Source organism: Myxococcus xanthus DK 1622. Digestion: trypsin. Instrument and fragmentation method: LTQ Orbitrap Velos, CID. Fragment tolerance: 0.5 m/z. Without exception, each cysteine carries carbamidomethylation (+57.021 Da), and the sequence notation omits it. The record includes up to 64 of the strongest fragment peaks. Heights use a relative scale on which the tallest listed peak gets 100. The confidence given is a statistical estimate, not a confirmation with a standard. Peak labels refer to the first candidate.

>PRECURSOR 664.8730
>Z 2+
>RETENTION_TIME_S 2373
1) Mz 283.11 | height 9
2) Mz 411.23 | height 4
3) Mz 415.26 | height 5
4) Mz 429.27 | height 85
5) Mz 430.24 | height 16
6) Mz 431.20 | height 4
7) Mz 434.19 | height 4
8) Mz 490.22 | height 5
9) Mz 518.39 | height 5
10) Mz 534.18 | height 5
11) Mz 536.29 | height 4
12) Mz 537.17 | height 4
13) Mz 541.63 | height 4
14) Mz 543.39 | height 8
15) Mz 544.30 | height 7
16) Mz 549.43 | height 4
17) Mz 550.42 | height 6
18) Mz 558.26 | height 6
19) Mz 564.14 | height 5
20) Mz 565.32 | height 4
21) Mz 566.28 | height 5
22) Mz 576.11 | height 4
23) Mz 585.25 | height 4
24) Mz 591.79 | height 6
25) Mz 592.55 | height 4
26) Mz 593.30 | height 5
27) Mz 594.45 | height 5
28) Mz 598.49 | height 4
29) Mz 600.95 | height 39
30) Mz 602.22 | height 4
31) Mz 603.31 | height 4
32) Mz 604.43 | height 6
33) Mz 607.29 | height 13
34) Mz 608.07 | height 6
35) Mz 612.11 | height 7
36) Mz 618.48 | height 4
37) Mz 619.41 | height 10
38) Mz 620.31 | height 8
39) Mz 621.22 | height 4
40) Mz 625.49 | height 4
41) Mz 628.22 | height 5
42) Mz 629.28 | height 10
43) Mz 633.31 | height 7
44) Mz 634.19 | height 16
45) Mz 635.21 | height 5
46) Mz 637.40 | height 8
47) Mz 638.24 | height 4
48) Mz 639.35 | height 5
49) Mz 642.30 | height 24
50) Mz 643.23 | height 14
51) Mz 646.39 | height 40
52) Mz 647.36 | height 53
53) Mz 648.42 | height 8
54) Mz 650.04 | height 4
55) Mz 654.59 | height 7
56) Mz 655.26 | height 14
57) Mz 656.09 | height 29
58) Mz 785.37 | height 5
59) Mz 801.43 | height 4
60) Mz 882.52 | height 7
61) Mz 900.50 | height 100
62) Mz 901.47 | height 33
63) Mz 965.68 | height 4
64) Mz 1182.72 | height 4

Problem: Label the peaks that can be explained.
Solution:
900.50: b_8
429.27: y_4
901.47: b_8 iso1
656.09: parent-H2O(2+)
430.24: y_4 iso1
629.28: a_6
882.52: b_8-H2O
639.35: b_6-H2O
415.26: b_4
785.37: b_7
801.43: y_7
411.23: y_4-H2O
1182.72: b_11

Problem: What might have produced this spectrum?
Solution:
1) LTAEIEKDPGKK (99%)

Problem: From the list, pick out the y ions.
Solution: y4 and y7.

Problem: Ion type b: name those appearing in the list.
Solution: b4, b7, b8 and b11.

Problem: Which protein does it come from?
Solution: Biopolymer transport protein, ExbD/TolR family (MXAN_1447, Q1DCB9), residues 90 to 101.